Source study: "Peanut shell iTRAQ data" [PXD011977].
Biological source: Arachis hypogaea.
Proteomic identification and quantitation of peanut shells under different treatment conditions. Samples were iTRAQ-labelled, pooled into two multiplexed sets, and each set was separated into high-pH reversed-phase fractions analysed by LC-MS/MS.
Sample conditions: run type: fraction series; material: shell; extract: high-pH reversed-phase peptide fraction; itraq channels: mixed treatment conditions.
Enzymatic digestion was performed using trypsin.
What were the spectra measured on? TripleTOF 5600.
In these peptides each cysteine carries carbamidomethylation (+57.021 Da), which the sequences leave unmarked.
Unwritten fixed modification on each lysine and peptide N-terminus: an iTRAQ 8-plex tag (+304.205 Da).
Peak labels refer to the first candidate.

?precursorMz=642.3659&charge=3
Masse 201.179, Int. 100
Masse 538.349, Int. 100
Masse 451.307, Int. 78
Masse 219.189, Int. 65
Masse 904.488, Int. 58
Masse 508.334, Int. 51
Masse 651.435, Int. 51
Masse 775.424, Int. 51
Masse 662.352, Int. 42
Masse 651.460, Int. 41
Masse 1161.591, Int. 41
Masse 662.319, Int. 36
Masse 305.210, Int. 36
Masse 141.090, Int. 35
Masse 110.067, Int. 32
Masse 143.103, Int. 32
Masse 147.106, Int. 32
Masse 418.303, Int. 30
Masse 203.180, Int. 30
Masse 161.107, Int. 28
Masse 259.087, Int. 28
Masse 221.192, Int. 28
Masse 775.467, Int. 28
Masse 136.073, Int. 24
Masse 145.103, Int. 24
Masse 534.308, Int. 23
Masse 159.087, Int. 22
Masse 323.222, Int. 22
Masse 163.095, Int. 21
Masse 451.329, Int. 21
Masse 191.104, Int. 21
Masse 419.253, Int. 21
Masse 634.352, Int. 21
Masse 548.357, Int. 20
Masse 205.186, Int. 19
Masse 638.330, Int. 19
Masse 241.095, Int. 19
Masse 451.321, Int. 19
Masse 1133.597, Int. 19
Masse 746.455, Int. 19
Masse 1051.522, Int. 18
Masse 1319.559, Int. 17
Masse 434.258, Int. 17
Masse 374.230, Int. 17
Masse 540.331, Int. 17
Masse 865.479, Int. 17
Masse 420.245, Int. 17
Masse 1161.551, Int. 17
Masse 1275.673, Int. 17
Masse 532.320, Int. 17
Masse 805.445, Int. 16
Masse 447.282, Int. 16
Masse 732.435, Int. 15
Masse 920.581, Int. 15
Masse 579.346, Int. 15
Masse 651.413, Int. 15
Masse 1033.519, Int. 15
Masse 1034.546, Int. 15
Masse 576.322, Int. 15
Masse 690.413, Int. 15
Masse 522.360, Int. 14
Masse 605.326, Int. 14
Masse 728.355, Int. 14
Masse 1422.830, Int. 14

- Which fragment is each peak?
  451.321 y1 +K | 538.349 y2 +S | 651.435 y3 +I | 419.253 b1 +N | 662.352 b3 +NE | 775.424 b4 +L | 1033.519 b6 +EE | 1161.551 b7 +Q | 634.352 a3 | 305.210 intact tag

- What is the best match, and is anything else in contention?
  NNELEEQIISK - 99%

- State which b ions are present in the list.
  b1, b3, b4, b6 and b7.

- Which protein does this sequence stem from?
  NAB domain-containing protein (Ahy_A03g012801, A0A445DUA0), residues 645 to 655; the same sequence is also encoded elsewhere (other genes: 1).

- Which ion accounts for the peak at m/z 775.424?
  The signal at m/z 775.424 corresponds to b4, namely the first 4 residues (NNEL), charge 1+.